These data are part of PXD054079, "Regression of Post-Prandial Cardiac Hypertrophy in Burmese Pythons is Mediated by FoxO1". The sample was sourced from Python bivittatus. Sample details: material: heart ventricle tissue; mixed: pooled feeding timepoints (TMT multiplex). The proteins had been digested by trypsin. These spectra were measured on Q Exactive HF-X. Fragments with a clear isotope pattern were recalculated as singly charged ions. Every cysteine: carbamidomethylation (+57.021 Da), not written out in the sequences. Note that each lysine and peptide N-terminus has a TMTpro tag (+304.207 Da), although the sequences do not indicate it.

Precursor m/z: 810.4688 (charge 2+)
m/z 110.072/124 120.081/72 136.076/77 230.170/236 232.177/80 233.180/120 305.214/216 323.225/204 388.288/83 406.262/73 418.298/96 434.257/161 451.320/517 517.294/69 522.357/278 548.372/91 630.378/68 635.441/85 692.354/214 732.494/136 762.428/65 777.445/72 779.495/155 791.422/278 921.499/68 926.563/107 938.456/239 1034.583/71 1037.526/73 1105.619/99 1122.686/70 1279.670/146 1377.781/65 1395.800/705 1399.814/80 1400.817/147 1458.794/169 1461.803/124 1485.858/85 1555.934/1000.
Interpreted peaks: [(120.081, "immonium F"), (305.214, "cleaved tag"), (406.262, "a1"), (434.257, "b1"), (451.320, "y1"), (517.294, "b2-64"), (522.357, "y2"), (630.378, "b3-64"), (635.441, "y3"), (777.445, "b4-64"), (779.495, "y5"), (921.499, "b6-64"), (926.563, "y6"), (1034.583, "b7-64"), (1105.619, "b8-64"), (1122.686, "y8-64")]
Potential peptides:
* EM[+15.9949]LFGSLAK | 0.99
Modified residues: oxidation on M2
Elemental formula: C61[13C]14H124N12[15N]4O20S
Backbone bonds with an ion: 6 of 8
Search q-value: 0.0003
Taxon: Python bivittatus
Neutral mass: 1618.923 Da
Residues the ladder does not order: M2-L3, G5-S6